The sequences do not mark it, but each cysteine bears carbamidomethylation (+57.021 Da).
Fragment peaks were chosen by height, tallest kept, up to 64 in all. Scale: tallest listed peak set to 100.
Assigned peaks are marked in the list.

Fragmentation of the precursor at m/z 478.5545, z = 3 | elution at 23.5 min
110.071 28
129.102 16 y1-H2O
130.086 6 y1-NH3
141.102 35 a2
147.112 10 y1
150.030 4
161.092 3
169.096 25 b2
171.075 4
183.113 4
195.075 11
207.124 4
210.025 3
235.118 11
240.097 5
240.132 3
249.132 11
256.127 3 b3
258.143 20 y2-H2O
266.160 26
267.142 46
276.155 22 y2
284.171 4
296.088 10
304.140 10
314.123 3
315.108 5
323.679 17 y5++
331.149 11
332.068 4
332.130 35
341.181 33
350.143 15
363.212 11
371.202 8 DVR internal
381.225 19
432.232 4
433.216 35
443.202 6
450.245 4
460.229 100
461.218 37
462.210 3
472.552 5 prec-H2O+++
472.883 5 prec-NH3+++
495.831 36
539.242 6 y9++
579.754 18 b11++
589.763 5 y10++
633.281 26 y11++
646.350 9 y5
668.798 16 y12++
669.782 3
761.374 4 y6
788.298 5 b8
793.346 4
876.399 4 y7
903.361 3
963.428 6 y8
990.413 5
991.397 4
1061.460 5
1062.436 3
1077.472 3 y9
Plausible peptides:
1. PASTNSDDVRDEK (very strong)
Modifications: none
Monoisotopic mass: 1432.6430 Da
Precursor error: -0.9 ppm
Explained intensity: 32%
Bonds covered: 10 of 12
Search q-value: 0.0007
Residues the ladder does not order: V9-D11

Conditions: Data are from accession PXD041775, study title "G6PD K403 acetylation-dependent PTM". The sample was taken from Homo sapiens. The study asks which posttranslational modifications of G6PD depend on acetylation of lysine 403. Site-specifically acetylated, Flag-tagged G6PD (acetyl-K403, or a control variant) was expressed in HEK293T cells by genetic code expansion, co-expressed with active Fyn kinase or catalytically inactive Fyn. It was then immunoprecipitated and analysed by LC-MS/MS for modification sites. The sample: strain: HEK293T; material: immunoprecipitated Flag-tagged G6PD (gel band); extract: anti-Flag immunoprecipitation, in-gel tryptic digest. Digested with trypsin. Mass spectrometer: Q Exactive. Fragmentation method: HCD.